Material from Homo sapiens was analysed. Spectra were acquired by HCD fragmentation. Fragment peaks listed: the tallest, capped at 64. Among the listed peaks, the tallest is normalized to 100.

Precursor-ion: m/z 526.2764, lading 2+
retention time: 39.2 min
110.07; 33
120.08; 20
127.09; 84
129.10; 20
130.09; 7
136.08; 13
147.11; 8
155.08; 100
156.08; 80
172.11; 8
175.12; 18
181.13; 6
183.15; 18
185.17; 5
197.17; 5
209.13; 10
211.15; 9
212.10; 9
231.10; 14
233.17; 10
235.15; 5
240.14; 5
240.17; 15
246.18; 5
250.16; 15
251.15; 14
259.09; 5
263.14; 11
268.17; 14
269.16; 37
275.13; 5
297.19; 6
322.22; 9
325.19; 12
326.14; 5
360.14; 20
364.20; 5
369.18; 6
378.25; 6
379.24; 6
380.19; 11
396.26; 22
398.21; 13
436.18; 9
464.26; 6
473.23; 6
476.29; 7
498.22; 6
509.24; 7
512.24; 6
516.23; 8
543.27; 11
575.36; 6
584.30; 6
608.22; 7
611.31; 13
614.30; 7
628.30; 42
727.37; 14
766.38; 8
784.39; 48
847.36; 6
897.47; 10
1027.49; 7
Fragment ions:
b2 155.08
a2 127.09
y1 156.08
y7 784.39
y5 628.30
y2 269.16
Imm-H 110.07
int. TEE 360.14
int. PL-CO 183.15
b3-H2O 250.16
a3 240.17
y2-H2O 251.15
int. TE 231.10
b3 268.17
y6 727.37
y3 398.21
b4 325.19
y3-H2O 380.19
y8 897.47
int. PL 211.15
y7-H2O 766.38
y4-H2O 509.24
int. TEEL 473.23
a4 297.19
int. EE 259.09
Proposed sequence: GPLGVTEELH (0.99)
Theoretical neutral mass: 1050.5346 Da
Share of listed intensity explained: 66%
Protein's organism: Homo sapiens